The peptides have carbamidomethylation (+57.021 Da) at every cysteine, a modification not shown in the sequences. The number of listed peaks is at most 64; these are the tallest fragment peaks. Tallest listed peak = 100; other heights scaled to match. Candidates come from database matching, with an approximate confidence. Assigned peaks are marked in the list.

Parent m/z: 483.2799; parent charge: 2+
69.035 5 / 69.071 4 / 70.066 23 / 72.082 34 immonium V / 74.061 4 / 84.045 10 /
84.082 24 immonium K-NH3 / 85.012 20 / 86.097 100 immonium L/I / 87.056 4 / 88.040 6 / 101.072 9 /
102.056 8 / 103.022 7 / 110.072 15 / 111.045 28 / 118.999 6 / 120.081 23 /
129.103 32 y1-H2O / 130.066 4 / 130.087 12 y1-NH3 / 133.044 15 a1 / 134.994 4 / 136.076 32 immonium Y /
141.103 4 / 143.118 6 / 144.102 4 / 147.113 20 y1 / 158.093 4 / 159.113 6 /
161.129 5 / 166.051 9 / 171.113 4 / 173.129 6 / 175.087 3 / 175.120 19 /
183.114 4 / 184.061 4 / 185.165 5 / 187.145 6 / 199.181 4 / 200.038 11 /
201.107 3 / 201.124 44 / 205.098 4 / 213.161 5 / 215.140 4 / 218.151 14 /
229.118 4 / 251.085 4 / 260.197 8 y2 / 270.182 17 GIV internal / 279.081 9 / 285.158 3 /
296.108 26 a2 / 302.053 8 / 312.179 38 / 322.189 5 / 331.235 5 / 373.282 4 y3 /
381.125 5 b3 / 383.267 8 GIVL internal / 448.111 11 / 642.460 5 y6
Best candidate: CYGIVLIK, 99%
Backbone bonds with an ion: 5 of 7 | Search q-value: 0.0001 | Protein: CRISPR-associated protein Csh2 (KSMBR1_2764, Q1Q0Z6) | Protein positions: 22-29 | Taxon: Kuenenia stuttgartiensis | Residues whose order the peaks leave open: C1-Y2, I4-V5

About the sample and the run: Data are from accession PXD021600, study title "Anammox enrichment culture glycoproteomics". Species listed for the study: Candidatus Kuenenia stuttgartensis and Candidatus Brocadia sapporoensis. Bead-beating lysis, TCA precipitation, reduction/alkylation, trypsin digestion, HLB desalting, optional ZIC glycopeptide enrichment or in-gel digestion; nanoLC C18 on Q Exactive Plus, DDA top10 (MS2 17K or 140K resolution). Sample conditions: material: enrichment culture biomass. Digestion of the proteins employed trypsin. The fragmentation method was HCD.